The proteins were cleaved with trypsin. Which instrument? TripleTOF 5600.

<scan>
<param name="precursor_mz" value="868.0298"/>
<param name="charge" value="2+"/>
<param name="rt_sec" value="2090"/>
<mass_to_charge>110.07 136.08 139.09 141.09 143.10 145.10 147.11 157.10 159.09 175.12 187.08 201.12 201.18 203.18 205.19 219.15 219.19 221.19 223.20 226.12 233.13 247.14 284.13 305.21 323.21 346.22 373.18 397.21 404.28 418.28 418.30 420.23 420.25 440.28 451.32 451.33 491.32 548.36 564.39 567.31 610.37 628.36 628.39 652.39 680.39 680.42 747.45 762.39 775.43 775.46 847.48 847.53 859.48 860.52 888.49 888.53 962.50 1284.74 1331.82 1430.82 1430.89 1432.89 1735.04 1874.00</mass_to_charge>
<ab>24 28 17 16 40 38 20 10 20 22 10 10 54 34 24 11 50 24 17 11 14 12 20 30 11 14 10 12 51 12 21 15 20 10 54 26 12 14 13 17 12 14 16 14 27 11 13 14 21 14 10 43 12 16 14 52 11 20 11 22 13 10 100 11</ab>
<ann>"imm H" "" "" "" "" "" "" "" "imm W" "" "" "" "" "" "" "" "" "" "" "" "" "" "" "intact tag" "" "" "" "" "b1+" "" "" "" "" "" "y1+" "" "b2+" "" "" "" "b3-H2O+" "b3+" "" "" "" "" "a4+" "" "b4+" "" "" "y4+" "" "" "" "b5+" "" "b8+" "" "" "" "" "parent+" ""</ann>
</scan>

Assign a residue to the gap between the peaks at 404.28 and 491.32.
A residue mass of 87.03, that of serine (S), matches the observed gap of 87.04.

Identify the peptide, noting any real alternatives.
1) (+304.21)-VSHFLPWIK(+304.21): 99%

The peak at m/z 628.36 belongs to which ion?
The peak at m/z 628.36 is b3+: the first 3 residues (VSH), charge 1+.

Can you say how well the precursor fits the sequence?
The expected m/z is 868.0294, making the error +0.5 ppm.

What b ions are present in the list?
b1, b2, b3, b4, b5 and b8.

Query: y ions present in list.
y1 and y4.